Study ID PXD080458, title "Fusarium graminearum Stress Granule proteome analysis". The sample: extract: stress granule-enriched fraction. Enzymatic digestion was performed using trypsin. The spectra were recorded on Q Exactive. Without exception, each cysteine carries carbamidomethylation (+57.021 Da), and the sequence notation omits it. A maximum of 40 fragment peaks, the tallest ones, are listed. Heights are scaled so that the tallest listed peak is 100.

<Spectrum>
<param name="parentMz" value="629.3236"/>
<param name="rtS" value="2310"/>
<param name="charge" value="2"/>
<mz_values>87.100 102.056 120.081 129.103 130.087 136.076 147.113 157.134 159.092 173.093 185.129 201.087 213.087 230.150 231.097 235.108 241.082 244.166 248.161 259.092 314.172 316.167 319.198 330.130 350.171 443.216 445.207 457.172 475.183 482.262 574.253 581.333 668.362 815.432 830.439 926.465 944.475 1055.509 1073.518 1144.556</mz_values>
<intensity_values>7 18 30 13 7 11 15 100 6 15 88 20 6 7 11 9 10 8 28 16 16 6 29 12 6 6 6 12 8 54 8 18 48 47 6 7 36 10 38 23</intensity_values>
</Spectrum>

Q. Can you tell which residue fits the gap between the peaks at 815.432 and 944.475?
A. Gap: 129.043 | Match: glutamate (E) | Residue mass: 129.043

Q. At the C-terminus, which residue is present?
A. K (lysine).

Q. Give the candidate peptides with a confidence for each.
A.
- LAEEFSVYATK	99%

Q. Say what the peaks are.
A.
y1	147.11
y2	248.16
y3	319.20
y4	482.26
y5	581.33
y6	668.36
y7	815.43
y8	944.48
y9	1073.52
y10	1144.56
b2	185.13
b3	314.17
b4	443.22
y1-H2O	129.10
y1-NH3	130.09
y2-H2O	230.15
y8-H2O	926.47
y9-H2O	1055.51
a2	157.13
internal AT	173.09
internal AE	201.09
internal EE-CO	231.10
internal FS	235.11
internal EE-H2O	241.08
internal EE	259.09
internal AEE	330.13
internal SVY	350.17
Imm-E	102.06
Imm-F	120.08
Imm-Y	136.08

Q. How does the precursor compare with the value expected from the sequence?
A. A theoretical m/z of 629.3217 puts the error at +3.0 ppm.

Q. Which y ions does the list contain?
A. y1, y2, y3, y4, y5, y6, y7, y8, y9 and y10.

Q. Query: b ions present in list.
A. b2, b3 and b4.